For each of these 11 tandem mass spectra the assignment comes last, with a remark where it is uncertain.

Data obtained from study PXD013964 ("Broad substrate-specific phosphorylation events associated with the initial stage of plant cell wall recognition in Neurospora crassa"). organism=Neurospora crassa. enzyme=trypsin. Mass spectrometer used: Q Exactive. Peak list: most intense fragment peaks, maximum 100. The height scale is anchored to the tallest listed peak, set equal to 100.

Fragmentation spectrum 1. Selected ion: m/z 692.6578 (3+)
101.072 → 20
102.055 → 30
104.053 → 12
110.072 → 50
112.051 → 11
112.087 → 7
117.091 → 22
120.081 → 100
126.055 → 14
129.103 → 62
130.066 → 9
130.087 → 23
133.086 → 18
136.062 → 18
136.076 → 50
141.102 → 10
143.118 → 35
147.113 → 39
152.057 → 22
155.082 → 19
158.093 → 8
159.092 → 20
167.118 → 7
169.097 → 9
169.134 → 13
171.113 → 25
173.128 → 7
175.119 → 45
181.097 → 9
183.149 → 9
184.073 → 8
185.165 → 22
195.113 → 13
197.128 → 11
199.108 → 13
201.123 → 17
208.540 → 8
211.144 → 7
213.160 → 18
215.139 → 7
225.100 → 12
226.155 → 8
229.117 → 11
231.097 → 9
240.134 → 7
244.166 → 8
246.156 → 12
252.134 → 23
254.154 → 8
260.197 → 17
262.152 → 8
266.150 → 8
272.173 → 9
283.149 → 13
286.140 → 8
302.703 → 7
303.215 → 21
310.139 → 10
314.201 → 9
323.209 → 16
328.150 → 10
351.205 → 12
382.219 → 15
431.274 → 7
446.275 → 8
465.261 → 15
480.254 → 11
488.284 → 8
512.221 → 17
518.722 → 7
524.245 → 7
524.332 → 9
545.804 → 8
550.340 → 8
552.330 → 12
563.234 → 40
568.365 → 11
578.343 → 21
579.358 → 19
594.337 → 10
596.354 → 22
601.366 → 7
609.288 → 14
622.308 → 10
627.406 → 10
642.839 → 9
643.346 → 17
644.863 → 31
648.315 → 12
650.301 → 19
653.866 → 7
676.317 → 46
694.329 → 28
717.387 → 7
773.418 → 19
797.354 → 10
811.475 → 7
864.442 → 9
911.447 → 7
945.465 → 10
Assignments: y1 = 147.113, y2 = 303.215, y3 = 431.274, y5^2+ = 314.201, b2 = 171.113, b5 = 524.245, b7 = 797.354, y1-H2O = 129.103, y1-NH3 = 130.087, a2 = 143.118, imm. Q = 101.072, imm. E = 102.055, imm. H = 110.072, imm. R-NH3 = 112.087, imm. W = 159.092
Assignment: GLESHWSIENES(+79.97)PVQRK
Probability correct: 0.90
Calculated monoisotopic mass: 2074.9473 Da

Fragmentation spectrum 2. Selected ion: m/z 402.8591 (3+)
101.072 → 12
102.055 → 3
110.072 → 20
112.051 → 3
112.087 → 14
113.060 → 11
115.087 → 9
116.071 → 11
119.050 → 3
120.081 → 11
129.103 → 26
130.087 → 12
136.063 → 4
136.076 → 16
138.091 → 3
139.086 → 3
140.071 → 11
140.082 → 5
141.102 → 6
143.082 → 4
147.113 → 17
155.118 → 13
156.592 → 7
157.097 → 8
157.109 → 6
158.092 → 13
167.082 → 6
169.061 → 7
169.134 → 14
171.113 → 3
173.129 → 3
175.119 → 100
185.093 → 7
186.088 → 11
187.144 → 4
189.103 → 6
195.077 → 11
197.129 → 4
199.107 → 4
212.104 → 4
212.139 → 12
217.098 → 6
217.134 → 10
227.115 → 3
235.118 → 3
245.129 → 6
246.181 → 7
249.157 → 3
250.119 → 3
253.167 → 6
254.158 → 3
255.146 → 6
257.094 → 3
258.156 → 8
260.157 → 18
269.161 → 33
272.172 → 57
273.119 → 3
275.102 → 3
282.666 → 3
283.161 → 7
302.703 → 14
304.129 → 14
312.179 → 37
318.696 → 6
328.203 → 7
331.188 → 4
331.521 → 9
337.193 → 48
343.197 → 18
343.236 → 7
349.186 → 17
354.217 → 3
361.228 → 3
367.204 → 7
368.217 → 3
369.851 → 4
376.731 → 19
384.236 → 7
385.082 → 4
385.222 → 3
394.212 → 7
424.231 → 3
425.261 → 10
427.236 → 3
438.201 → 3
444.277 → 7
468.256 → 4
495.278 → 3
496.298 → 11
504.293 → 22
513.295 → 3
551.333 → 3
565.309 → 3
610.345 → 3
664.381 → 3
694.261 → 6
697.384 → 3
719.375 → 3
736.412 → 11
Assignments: y1 = 175.119, y2 = 312.179, y2^2+ = 156.592, y3 = 425.261, y4 = 496.298, y5 = 610.345, y6 = 697.384, y6^2+ = 349.186, y1-H2O = 157.109, y1-NH3 = 158.092, b2-H2O = 212.104, a1 = 101.072, internal-SNA = 273.119, imm. H = 110.072, imm. R-NH3 = 112.087
Assignment: QTS(+79.97)ISNAIHR
Probability correct: 0.50
Also possible: QT(+79.97)SISNAIHR, 0.50
Positional isomers that this scan does not fully resolve.

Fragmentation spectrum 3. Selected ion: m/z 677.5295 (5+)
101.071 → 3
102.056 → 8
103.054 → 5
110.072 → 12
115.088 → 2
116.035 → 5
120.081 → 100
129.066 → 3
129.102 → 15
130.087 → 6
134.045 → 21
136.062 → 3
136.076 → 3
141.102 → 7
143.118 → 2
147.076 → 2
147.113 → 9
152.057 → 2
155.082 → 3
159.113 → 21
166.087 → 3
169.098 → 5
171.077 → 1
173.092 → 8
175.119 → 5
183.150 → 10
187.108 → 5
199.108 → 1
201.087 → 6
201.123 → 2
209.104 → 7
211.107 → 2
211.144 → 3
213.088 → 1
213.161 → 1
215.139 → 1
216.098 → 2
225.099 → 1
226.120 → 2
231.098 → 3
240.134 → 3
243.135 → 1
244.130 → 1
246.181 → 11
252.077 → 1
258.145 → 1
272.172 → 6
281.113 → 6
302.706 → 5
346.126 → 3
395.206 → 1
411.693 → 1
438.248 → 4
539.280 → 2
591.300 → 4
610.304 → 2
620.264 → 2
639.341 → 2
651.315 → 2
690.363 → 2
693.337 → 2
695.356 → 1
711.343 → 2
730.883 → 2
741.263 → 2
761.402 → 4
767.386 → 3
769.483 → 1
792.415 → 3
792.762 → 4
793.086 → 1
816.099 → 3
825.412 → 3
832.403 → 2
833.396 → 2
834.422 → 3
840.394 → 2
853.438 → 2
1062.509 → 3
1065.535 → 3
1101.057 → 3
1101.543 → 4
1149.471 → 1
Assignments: y1 = 147.113, y2 = 246.181, y5 = 591.300, y6 = 690.363, y7 = 761.402, b2 = 187.108, b3 = 258.145, b4 = 395.206, b6 = 610.304, b7 = 711.343, b8 = 840.394, b23^3+ = 832.403, y1-H2O = 129.102, y1-NH3 = 130.087, b2-H2O = 169.098, b3-H2O = 240.134, b7-H2O = 693.337, b8-H2O^2+ = 411.693, a2 = 159.113, internal-AGS = 216.098, internal-TED = 346.126, imm. Q = 101.071, imm. E = 102.056, imm. H = 110.072
Assignment: SVAHSQTEAGSLIAERPRPES(+79.97)NPQAVTEDVK
Probability correct: 0.50
Also possible: SVAHSQTEAGS(+79.97)LIAERPRPESNPQAVTEDVK, 0.35
Positional isomers that this scan does not fully resolve.

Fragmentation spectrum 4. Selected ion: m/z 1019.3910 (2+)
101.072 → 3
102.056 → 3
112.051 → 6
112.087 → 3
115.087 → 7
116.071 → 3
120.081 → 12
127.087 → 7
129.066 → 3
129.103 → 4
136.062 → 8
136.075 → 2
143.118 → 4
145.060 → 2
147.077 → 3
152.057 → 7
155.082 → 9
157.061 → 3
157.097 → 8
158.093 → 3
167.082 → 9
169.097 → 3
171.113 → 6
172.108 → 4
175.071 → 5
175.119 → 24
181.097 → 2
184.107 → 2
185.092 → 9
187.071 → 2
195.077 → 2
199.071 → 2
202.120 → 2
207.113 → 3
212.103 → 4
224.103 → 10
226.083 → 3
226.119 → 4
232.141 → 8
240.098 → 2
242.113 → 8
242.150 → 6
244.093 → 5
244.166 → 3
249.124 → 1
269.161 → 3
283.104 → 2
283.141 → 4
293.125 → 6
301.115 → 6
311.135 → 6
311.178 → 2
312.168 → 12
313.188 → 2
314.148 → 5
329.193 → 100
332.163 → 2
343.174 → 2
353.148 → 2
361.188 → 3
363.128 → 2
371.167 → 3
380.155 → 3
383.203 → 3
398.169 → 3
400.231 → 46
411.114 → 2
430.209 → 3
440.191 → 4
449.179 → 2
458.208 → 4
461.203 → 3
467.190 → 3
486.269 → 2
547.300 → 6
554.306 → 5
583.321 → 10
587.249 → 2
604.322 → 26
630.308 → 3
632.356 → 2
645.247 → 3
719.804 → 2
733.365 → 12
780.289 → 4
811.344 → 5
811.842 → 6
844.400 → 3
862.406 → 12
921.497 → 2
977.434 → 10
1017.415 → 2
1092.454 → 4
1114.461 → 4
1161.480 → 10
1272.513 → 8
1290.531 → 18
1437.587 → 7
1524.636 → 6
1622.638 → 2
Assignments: y1 = 175.119, y2 = 232.141, y3 = 329.193, y4 = 400.231, y5 = 547.300, y6 = 604.322, y7 = 733.365, y8 = 862.406, y9 = 977.434, y10 = 1092.454, b2 = 175.071, y1-NH3 = 158.093, y3-NH3 = 312.168, y4-NH3 = 383.203, y8-H2O = 844.400, y11-H3PO4 = 1161.480, y12-H3PO4 = 1290.531, y13-H3PO4 = 1437.587, y14-H3PO4 = 1524.636, y15-H3PO4^2+ = 811.344, b2-H2O = 157.061, b3-H2O = 244.093, b4-H2O = 301.115, b5-H2O = 398.169, a2 = 147.077, internal-GP-CO = 127.087, internal-SG = 145.060, internal-GP = 155.082, internal-PS-CO = 157.097, internal-PS-H2O = 167.082, internal-AP = 169.097, internal-PS = 185.092, internal-EG = 187.071, internal-SGP-H2O = 224.103, internal-APG = 226.119, internal-SGP = 242.113, internal-PSF-H2O = 314.148, internal-PSF = 332.163, internal-PSFE = 461.203, imm. E = 102.056, imm. R-NH3 = 112.087, imm. F = 120.081, y15-H3PO4^2+ isotope = 811.842
Assignment: SSSGPSFES(+79.97)DDEEGFAPGR
Probability correct: 0.99
Calculated monoisotopic mass: 2036.7637 Da

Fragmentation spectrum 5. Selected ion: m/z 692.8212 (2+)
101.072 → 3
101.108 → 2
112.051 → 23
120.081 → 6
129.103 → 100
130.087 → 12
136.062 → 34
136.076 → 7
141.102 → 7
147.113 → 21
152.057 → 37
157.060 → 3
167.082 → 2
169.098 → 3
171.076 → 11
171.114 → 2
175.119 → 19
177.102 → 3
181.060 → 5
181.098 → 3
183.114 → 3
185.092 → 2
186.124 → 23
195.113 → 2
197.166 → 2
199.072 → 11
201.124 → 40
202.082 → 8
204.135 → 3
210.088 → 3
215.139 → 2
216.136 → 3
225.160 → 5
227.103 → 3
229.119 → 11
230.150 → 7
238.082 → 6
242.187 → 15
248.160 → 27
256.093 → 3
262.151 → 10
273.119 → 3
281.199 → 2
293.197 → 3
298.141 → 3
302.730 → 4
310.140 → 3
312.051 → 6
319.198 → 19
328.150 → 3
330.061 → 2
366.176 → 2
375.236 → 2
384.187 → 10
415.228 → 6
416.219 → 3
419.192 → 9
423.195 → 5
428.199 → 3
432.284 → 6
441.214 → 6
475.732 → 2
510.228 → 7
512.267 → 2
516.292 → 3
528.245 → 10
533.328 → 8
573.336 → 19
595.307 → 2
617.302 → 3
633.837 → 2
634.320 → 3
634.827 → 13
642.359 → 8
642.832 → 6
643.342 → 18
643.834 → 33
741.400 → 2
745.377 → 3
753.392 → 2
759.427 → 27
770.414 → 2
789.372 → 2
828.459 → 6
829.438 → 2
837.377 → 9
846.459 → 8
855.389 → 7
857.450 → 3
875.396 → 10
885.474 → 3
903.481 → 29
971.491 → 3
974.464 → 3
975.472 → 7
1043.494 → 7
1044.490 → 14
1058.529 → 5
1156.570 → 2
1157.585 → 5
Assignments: y1 = 147.113, y2 = 248.160, y3 = 319.198, y4 = 432.284, y5 = 533.328, y7 = 759.427, y8 = 846.459, y9 = 903.481, y10^2+ = 516.292, y1-H2O = 129.103, y1-NH3 = 130.087, y2-H2O = 230.150, y8-NH3 = 829.438, y9-H2O = 885.474, b2-H3PO4 = 199.072, b3-H3PO4 = 256.093, b4-H3PO4 = 384.187, b5-H3PO4 = 441.214, b6-H3PO4 = 528.245, b9-H3PO4 = 855.389, b9-H3PO4^2+ = 428.199, parent-H3PO4^2+ = 643.834, internal-PET-H2O = 310.140, internal-PET = 328.150, imm. K = 101.108
Assignment: (+42.01)-S(+79.97)SGKGSPETLATK
Probability correct: 0.50
Also possible: (+42.01)-SS(+79.97)GKGSPETLATK, 0.45
Positional isomers that this scan does not fully resolve.

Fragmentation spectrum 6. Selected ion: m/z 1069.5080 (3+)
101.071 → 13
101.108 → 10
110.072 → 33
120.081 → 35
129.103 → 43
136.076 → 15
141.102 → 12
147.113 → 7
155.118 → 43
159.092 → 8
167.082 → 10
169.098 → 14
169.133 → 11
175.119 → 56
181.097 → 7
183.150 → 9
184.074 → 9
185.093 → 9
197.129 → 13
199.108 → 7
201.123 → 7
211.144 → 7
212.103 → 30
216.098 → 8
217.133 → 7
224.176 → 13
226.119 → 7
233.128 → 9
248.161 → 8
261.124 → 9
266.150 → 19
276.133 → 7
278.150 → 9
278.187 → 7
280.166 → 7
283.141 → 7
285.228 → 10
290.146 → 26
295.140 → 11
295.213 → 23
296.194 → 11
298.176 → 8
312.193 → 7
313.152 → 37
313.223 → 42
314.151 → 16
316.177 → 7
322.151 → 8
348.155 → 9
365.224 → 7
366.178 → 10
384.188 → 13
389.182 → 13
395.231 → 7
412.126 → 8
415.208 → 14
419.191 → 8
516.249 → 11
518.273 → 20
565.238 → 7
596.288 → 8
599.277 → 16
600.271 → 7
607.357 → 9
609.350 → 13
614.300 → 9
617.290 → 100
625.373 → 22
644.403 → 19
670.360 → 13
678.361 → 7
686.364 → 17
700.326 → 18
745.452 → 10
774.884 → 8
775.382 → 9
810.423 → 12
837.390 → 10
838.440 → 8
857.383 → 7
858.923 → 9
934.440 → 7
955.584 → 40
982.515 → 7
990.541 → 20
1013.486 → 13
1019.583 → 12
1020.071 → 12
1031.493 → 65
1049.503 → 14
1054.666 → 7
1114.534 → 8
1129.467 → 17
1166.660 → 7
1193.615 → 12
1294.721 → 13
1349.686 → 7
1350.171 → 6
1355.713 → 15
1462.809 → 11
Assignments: y1 = 175.119, y2 = 290.146, y3 = 419.191, y5 = 617.290, y9 = 1129.467, y9^2+ = 565.238, b3 = 313.223, b6 = 625.373, b10 = 1019.583, b11 = 1166.660, b12 = 1294.721, b14 = 1462.809, y5-H2O = 599.277, y6-H3PO4 = 700.326, y7-H3PO4 = 837.390, y8-H3PO4 = 934.440, y9-H3PO4 = 1031.493, y9-H3PO4^2+ = 516.249, b2-H2O = 224.176, b3-H2O = 295.213, b3-NH3 = 296.194, b4-NH3^2+ = 197.129, b6-H2O = 607.357, b19-H3PO4^2+ = 990.541, a1 = 101.108, a3 = 285.228, internal-AP-CO = 141.102, internal-PS-H2O = 167.082, internal-AP = 169.098, internal-TP-H2O = 181.097, internal-PS = 185.093, internal-TP = 199.108, internal-SL = 201.123, internal-PN = 212.103, internal-NT = 216.098, internal-QP = 226.119, internal-PAP = 266.150, internal-FQ = 276.133, internal-PSL-H2O = 280.166, internal-APN = 283.141, internal-PNT-H2O = 295.140, internal-PSL = 298.176, internal-PNT = 313.152, internal-PSH = 322.151, internal-APNT = 384.188, internal-PPSL = 395.231, internal-PPSLFQ = 670.360, imm. Q = 101.071, imm. H = 110.072, imm. F = 120.081
Assignment: KLAPNTPPSLFQPAPSHIT(+79.97)PPHT(+79.97)PTEDR
Probability correct: 0.95
Calculated monoisotopic mass: 3205.4999 Da

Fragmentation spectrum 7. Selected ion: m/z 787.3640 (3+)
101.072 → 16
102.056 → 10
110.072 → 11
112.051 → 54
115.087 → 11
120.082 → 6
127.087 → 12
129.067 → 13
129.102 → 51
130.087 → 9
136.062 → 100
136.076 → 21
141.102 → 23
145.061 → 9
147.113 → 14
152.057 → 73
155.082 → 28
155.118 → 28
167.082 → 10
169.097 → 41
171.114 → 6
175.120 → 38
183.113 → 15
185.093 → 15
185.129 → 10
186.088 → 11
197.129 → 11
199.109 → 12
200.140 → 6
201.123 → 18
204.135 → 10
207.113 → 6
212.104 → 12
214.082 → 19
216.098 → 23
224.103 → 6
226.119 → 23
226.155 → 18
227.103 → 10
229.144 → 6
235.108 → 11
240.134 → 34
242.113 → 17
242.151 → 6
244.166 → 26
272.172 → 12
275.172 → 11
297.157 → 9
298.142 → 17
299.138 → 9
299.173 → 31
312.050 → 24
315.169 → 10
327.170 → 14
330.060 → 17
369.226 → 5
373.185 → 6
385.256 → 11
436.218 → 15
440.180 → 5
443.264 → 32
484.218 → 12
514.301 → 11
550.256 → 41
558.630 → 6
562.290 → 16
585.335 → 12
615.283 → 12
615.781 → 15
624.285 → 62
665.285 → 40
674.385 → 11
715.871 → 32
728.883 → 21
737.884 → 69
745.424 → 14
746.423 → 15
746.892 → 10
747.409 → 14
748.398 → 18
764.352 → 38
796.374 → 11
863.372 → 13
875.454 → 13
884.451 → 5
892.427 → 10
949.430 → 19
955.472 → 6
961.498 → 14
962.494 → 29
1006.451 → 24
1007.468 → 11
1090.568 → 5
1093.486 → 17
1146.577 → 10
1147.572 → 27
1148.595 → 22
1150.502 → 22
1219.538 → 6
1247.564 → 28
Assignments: y1 = 175.120, y4 = 436.218, y5 = 550.256, y6 = 665.285, y7 = 764.352, y8 = 892.427, y9 = 949.430, y10 = 1006.451, y11 = 1093.486, y12 = 1150.502, y13 = 1247.564, y13^2+ = 624.285, b2 = 216.098, y13-H2O^2+ = 615.283, y13-NH3^2+ = 615.781, internal-PGS-H2O = 224.103, internal-PGS = 242.113, internal-PGSGGQ = 484.218, imm. Q = 101.072
Assignment: TNSSKLS(+79.97)LTTPGSGGQVDNSSSR
Probability correct: 0.40
Also possible: TNS(+79.97)SKLSLTTPGSGGQVDNSSSR, 0.25; TNSS(+79.97)KLSLTTPGSGGQVDNSSSR, 0.20; TNSSKLSLTT(+79.97)PGSGGQVDNSSSR, 0.05
Positional isomers that this scan does not fully resolve.

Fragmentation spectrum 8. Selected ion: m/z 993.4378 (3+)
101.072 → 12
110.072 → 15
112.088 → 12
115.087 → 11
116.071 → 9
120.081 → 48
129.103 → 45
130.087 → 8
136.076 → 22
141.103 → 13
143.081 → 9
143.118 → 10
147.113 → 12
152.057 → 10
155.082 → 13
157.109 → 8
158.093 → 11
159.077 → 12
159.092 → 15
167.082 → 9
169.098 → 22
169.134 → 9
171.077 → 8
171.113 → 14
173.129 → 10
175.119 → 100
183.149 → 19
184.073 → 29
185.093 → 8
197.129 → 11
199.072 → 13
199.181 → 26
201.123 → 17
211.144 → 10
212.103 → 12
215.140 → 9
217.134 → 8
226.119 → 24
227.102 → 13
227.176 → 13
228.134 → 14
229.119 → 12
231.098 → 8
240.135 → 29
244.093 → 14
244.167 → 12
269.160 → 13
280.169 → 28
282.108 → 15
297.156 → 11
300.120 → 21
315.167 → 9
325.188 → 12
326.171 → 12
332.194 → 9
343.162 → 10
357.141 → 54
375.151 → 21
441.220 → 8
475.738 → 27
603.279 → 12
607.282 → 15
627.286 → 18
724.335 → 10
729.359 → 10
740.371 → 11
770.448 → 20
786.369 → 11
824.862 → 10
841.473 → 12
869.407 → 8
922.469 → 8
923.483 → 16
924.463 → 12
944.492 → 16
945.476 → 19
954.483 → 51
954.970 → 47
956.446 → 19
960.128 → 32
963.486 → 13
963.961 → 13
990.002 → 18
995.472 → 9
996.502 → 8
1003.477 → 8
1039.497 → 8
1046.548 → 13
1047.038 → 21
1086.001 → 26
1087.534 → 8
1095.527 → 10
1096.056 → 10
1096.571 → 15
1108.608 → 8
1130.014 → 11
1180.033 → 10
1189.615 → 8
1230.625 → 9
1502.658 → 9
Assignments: y1 = 175.119, y3 = 441.220, y5 = 627.286, y6 = 740.371, y7 = 869.407, y8 = 956.446, y13 = 1502.658, b6 = 724.335, b9 = 995.472, y1-H2O = 157.109, y1-NH3 = 158.093, imm. H = 110.072, imm. R-NH3 = 112.088, imm. W = 159.092
Assignment: RPPDEELSATNS(+79.97)VSGSEWSEIGEHER
Probability correct: 0.40
Also possible: RPPDEELSAT(+79.97)NSVSGSEWSEIGEHER, 0.30; RPPDEELS(+79.97)ATNSVSGSEWSEIGEHER, 0.15
Positional isomers that this scan does not fully resolve.

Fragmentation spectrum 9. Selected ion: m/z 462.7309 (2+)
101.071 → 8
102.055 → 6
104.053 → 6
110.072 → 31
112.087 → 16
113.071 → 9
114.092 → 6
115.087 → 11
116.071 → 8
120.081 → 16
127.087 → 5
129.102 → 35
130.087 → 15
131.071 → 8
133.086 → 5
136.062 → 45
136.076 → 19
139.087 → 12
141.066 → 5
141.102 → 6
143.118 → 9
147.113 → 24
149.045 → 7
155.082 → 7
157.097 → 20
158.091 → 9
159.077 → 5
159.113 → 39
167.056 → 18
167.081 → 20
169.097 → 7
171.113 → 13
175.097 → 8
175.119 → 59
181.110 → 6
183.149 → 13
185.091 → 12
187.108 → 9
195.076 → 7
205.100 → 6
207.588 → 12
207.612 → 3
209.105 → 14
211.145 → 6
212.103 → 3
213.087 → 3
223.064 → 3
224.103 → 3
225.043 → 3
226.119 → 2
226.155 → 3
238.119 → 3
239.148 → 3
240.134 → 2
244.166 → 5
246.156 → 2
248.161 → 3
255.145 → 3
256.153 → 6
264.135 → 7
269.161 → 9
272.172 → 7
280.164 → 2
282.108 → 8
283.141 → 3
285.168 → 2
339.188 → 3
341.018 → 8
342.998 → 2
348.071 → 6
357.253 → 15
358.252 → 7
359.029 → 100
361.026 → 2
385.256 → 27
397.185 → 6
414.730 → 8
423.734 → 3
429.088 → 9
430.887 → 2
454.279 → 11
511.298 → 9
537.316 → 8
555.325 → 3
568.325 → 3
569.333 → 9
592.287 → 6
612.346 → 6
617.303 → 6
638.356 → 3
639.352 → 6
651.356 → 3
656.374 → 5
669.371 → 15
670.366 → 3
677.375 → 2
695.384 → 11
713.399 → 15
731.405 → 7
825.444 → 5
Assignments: y1 = 175.119, y3 = 385.256, b2 = 171.113, y1-NH3 = 158.091, y4-H3PO4 = 454.279, y5-H3PO4 = 555.325, y6-H3PO4 = 656.374, y7-H3PO4 = 713.399, y7-H2O^2+ = 397.185, a2 = 143.118, a3 = 244.166, imm. R-NH3 = 112.087
Assignment: LGTTS(+79.97)PLR
Probability correct: 0.85
Also possible: LGT(+79.97)TSPLR, 0.05
Positional isomers that this scan does not fully resolve.
Calculated monoisotopic mass: 923.4477 Da

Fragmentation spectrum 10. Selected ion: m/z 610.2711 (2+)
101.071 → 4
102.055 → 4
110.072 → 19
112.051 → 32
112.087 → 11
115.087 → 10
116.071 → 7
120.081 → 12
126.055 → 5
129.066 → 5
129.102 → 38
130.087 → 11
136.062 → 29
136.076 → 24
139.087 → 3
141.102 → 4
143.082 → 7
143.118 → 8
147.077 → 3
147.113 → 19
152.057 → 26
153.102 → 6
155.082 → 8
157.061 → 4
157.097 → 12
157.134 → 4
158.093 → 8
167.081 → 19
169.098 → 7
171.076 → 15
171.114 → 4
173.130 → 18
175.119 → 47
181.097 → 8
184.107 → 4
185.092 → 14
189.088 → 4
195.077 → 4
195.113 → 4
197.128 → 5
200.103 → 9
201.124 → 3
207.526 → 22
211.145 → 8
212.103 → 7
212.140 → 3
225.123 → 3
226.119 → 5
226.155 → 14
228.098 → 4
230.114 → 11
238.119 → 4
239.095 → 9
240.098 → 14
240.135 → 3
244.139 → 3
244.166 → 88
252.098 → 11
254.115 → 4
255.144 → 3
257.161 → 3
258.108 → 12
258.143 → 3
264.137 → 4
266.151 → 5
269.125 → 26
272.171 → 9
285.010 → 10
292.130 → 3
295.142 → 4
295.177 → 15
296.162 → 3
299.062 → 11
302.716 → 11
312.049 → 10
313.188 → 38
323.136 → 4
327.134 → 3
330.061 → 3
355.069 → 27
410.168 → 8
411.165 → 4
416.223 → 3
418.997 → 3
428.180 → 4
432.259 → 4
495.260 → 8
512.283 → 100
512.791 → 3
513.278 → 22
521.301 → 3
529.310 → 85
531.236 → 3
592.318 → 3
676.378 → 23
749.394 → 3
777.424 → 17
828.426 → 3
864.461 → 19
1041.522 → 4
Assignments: y1 = 175.119, y4 = 432.259, y5 = 529.310, y6 = 676.378, y7 = 777.424, y8 = 864.461, y1-NH3 = 158.093, y2-NH3 = 257.161, y5-NH3 = 512.283, b2-H3PO4 = 157.061, b3-H3PO4 = 258.108, internal-GTV-H2O = 240.135, internal-GTV = 258.143, imm. R-NH3 = 112.087, imm. F = 120.081
Assignment: S(+79.97)STSTFPGTVR
Probability correct: 0.50
Also possible: SS(+79.97)TSTFPGTVR, 0.45
Positional isomers that this scan does not fully resolve.

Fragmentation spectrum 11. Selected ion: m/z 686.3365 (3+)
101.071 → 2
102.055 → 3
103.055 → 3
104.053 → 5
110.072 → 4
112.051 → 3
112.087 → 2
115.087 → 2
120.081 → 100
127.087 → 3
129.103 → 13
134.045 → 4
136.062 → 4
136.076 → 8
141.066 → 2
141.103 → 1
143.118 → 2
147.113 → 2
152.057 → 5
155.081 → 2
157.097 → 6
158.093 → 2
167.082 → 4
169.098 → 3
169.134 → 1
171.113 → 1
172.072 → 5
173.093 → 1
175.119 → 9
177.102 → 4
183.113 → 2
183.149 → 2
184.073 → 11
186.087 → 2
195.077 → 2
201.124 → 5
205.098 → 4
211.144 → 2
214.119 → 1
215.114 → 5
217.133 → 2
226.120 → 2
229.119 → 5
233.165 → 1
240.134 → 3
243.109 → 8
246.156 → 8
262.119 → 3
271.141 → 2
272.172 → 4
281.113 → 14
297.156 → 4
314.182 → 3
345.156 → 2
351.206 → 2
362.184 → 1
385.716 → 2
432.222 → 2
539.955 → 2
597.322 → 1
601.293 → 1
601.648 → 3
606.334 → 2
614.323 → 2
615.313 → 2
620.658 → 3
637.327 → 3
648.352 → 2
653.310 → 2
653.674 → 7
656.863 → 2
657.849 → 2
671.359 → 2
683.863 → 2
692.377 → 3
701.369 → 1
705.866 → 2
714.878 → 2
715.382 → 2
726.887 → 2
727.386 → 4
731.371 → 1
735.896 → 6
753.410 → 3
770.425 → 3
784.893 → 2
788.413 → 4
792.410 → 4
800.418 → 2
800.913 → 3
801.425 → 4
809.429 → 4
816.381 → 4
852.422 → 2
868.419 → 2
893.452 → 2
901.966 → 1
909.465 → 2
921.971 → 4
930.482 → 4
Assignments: y1 = 175.119, y2 = 246.156, y4 = 432.222, y6^2+ = 351.206, y7 = 868.419, y14^2+ = 784.893, y19^3+ = 653.310, b2 = 157.097, b3 = 214.119, b4 = 271.141, y1-NH3 = 158.093, y7-H3PO4 = 770.425, y7-H3PO4^2+ = 385.716, y11-H3PO4^2+ = 606.334, y12-H3PO4^2+ = 656.863, y13-H3PO4^2+ = 692.377, y14-H3PO4^2+ = 735.896, y15-H3PO4^2+ = 809.429, y18-H3PO4^2+ = 901.966, y19-H3PO4^2+ = 930.482, a2 = 129.103, parent-H3PO4^3+ = 653.674, internal-GL-CO = 143.118, internal-AT-H2O = 155.081, internal-GL = 171.113, internal-GGG = 172.072, internal-AT = 173.093, internal-GGA = 186.087, internal-GGGA = 243.109, imm. E = 102.055, imm. R-NH3 = 112.087, imm. F = 120.081
Assignment: VGGGAFSATGLRDS(+79.97)LRGEAR
Probability correct: 0.99
Calculated monoisotopic mass: 2055.9851 Da